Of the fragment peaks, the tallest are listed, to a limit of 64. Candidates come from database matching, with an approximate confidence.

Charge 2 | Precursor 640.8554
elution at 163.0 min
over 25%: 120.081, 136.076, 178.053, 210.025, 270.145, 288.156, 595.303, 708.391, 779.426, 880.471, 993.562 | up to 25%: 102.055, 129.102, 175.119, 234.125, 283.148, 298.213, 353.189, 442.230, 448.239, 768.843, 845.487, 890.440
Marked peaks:
175.119  y1 +R
448.239  y3 +C[Carbamidomethyl]L
595.303  y4 +F
708.391  y5 +I
779.426  y6 +A
880.471  y7 +T
993.562  y8 +L
288.156  b3 +SSL
270.145  b3-H2O
120.081  imm. F
Peptide matches:
1) SSLLTAIFC[Carbamidomethyl]LR [firm, 99%]
Mods: carbamidomethylation on C9 | Theoretical neutral mass: 1279.6958 Da | Precursor error: +0.3 ppm | Matched intensity: 70% | Cleavages seen: 7 of 10 | Species: Caenorhabditis elegans | Neutral mass: 1279.696 Da | Residues the ladder does not order: S1-L3, C9-L10

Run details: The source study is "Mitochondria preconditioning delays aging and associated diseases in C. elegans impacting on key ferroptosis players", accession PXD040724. The sample analysed here came from Caenorhabditis elegans. The sample: material: whole worms; extract: tryptic digest of worm lysate. Proteins were cut into peptides with trypsin. Instrument for these spectra: Q Exactive.